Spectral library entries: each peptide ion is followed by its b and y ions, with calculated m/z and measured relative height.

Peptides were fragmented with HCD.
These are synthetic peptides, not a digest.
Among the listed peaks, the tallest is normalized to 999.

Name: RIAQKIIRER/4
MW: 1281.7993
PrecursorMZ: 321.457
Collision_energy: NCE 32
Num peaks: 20
171.118 6 b3^2+
175.119 258 y1
230.635 33 y3^2+
270.192 674 b2
287.177 310 y4^2+
304.162 101 y2
341.230 517 b3
343.719 999 y5^2+
355.737 12 b6^2+
370.237 6 b9^3+
407.767 620 y6^2+
412.279 5 b7^2+
460.263 35 y3
469.288 140 b4
471.796 124 y7^2+
507.314 56 y8^2+
563.856 8 y9^2+
573.347 61 y4
597.383 30 b5
686.431 24 y5

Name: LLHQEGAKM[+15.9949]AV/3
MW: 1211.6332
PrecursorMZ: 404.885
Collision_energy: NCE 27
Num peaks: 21
118.086 704 y1
189.123 235 y2
227.175 142 b2
311.171 121 b5^2+
336.159 367 y3
364.234 706 b3
439.248 135 b8^2+
464.254 228 y4
492.293 301 b4
493.740 867 y9^2+
512.766 210 b9^2+
535.291 154 y5
548.284 717 b10^2+
550.282 999 y10^2+
592.312 225 y6
621.336 146 b5
678.357 194 b6
721.355 150 y7
749.394 507 b7
849.413 289 y8
877.489 710 b8

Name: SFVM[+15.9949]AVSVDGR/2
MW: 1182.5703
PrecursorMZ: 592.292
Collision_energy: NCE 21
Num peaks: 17
232.140 138 y2
235.108 332 b2
334.176 262 b3
347.167 155 y3
425.708 200 y8^2+
446.236 109 y4
475.242 999 y9^2+
481.212 233 b4
533.268 761 y5
548.776 38 y10^2+
552.249 226 b5
632.336 416 y6
651.317 332 b6
703.373 450 y7
738.349 94 b7
850.409 674 y8
949.477 184 y9

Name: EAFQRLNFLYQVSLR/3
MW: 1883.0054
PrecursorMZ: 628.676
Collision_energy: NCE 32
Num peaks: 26
175.119 104 y1
201.087 54 b2
288.203 31 y2
301.685 7 y5^2+
375.235 231 y3
383.216 37 y6^2+
430.225 35 b7^2+
474.303 427 y4
503.759 80 b8^2+
513.293 9 y8^2+
560.301 6 b9^2+
602.362 529 y5
632.315 24 b5
704.907 63 y11^2+
745.399 32 b6
765.425 999 y6
768.936 133 y12^2+
842.470 391 y13^2+
859.442 138 b7
877.989 52 y14^2+
878.509 216 y7
1006.510 202 b8
1025.578 50 y8
1119.595 131 b9
1139.621 20 y9
1282.658 30 b10

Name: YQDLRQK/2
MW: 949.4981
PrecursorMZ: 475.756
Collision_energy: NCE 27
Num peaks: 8
147.113 236 y1
292.129 249 b2
394.225 309 y6^2+
407.156 84 b3
544.357 79 y4
659.383 999 y5
787.442 236 y6
804.400 86 b6

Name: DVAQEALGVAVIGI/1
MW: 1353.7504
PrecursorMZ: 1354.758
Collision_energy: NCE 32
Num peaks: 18
132.102 6 y1
189.123 16 y2
215.103 117 b2
286.140 162 b3
302.207 60 y3
401.276 17 y4
414.198 201 b4
472.313 7 y5
543.241 467 b5
614.278 999 b6
628.403 6 y7
727.362 574 b7
741.487 12 y8
784.384 874 b8
883.452 574 b9
954.489 427 b10
1053.557 68 b11
1166.642 11 b12